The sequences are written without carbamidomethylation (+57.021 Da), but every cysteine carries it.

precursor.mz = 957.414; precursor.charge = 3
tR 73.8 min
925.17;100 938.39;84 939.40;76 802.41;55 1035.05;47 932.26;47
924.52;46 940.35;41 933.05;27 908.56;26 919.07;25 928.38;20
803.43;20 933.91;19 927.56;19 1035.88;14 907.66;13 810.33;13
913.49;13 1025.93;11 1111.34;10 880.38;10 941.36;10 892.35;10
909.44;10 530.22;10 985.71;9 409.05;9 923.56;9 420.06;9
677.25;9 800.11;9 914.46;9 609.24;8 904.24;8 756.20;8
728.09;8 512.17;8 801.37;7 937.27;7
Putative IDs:
* VPPGIGPAIPEEDTVESAS(ph)DES(ph)LGESK - long shot, 15%
* VPPGIGPAIPEEDTVESASDES(ph)LGES(ph)K - long shot, 10%
* VPPGIGPAIPEEDTVESAS(ph)DESLGES(ph)K - long shot, 10%
* VPPGIGPAIPEEDTVES(ph)ASDES(ph)LGESK - long shot, 5%
Marked peaks, taking the likeliest candidate:
925.17  prec-H3PO4+++
802.41  b9
1035.05  y18++
803.43  b9 iso1
1111.34  y9
880.38  b18++
420.06  y4
800.11  y14++
728.09  b15-H2O++
801.37  b16++
937.27  y17-H3PO4++

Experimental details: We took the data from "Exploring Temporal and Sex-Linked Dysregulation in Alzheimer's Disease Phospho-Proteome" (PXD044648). Material from Mus musculus was analysed. Hippocampus lysed in 2% SDS with protease/phosphatase inhibitors, FASP digestion with LysC/trypsin, C18 desalting, TiO2 phosphopeptide enrichment; 300 ng injected, randomized; NanoAcquity UPLC with Orbitrap Elite LC-MS/MS. Protein cleavage by trypsin. Fragmentation by CID; spectra measured on LTQ Orbitrap Elite. The fragment scans are low resolution (about ±0.5 m/z).